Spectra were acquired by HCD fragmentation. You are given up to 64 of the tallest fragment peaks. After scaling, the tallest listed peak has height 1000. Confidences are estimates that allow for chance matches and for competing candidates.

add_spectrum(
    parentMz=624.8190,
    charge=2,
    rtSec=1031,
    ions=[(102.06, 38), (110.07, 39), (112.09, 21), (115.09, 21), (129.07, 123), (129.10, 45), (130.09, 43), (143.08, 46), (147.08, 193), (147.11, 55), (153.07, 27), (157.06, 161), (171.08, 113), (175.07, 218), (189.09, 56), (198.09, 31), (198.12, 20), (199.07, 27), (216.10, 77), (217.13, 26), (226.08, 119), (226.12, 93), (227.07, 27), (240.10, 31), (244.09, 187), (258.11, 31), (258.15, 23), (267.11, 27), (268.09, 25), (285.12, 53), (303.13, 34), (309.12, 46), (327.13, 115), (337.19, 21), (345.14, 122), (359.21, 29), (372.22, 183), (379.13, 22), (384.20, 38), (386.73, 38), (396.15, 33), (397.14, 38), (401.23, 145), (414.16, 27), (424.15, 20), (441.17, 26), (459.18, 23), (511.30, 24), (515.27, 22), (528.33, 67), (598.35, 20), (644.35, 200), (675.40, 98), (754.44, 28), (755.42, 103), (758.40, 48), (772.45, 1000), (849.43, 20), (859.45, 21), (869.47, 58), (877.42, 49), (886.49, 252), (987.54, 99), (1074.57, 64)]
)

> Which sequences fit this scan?
SSSTNPFRPQK (prob. 0.99)

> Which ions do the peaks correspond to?
112.09: imm(R-NH3)
129.10: y1-H2O+
130.09: y1-NH3+
147.08: a2+
147.11: y1+
157.06: b2-H2O+
171.08: internal-ST-H2O
175.07: b2+
189.09: internal-ST
198.09: internal-TN-H2O
198.12: internal-PQ-CO
216.10: internal-TN
226.12: internal-PQ
244.09: b3-H2O+
258.15: y2-NH3+
285.12: internal-STN-H2O
303.13: internal-STN
345.14: b4-H2O+
372.22: y3+
386.73: y6++
401.23: internal-PFR
459.18: b5-H2O+
511.30: y4-NH3+
515.27: internal-NPFR
528.33: y4+
675.40: y5+
755.42: y6-NH3+
772.45: y6+
849.43: a8+
869.47: y7-NH3+
877.42: b8+
886.49: y7+
987.54: y8+
1074.57: y9+